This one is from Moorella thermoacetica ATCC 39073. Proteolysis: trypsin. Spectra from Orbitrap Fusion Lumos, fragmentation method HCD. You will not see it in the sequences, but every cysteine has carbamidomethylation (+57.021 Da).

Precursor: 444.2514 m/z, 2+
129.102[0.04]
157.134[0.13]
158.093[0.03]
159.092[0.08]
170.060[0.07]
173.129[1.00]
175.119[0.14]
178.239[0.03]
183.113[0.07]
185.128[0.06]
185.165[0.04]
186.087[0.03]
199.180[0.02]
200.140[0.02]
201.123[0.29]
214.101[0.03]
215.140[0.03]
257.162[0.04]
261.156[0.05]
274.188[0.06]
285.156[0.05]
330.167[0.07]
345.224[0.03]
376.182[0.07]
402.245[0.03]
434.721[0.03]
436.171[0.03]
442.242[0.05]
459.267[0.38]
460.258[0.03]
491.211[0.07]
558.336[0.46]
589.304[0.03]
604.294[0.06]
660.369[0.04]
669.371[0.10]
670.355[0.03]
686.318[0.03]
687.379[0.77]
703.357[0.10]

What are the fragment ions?
* 158.093 = y1-NH3
* 173.129 = a2
* 175.119 = y1
* 183.113 = b2-H2O
* 186.087 = internal GQ
* 201.123 = b2
* 257.162 = y2-NH3
* 274.188 = y2
* 285.156 = internal VGQ
* 330.167 = b3
* 402.245 = y3
* 442.242 = y4-NH3
* 459.267 = y4
* 558.336 = y5
* 669.371 = y6-H2O
* 670.355 = y6-NH3
* 687.379 = y6

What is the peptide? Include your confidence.
- SLEVGQVR (prob. 99%)

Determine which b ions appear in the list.
b2 and b3.